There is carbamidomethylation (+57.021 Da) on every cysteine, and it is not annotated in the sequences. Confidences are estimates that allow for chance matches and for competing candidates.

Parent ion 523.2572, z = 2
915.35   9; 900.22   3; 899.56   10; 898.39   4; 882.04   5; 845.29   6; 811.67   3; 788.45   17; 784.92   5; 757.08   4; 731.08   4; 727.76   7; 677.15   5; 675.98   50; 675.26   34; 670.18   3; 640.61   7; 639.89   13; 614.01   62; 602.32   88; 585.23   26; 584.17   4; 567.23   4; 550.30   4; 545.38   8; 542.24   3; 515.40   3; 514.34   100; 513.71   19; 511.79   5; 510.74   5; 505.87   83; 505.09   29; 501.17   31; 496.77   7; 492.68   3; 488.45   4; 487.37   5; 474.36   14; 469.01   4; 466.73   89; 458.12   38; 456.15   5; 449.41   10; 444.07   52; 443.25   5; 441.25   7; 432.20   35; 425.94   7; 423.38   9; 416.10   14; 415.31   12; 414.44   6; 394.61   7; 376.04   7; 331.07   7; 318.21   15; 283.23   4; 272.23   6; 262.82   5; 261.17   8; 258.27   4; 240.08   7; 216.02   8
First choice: [Acetyl]-ASGWGINGNK 0.99
Modifications: acetylation on the N-terminus | Formula: C45H68N14O15 | Theoretical neutral mass: 1044.4989 Da | Matched intensity: 48% | Bond coverage: 8 of 9 | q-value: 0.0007 | Source protein: NADH dehydrogenase [ubiquinone] iron-sulfur protein 5 (Os08g0556600, A3BVP0) | Position in protein: 2-11 | Taxon: Oryza sativa | Neutral mass: 1044.500 Da | Order not fixed by the main ion series: N9-K10
Explained peaks: y2 at 261.17 | y3 at 318.21 | y4 at 432.20 | y5 at 545.38 | y6 at 602.32 | y7 at 788.45 | y8^2 at 423.38 | y9^2 at 466.73 | b4 at 444.07 | b5 at 501.17 | y6-17 at 585.23 | y9-17 at 915.35 | b3-18 at 240.08 | a4 at 416.10 | p-18^2 at 514.34

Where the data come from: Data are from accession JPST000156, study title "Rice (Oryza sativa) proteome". The origin of the sample is Oryza sativa. Protein cleavage by trypsin. Run on LTQ Orbitrap, fragmented with CID. Fragment tolerance: 0.5 m/z.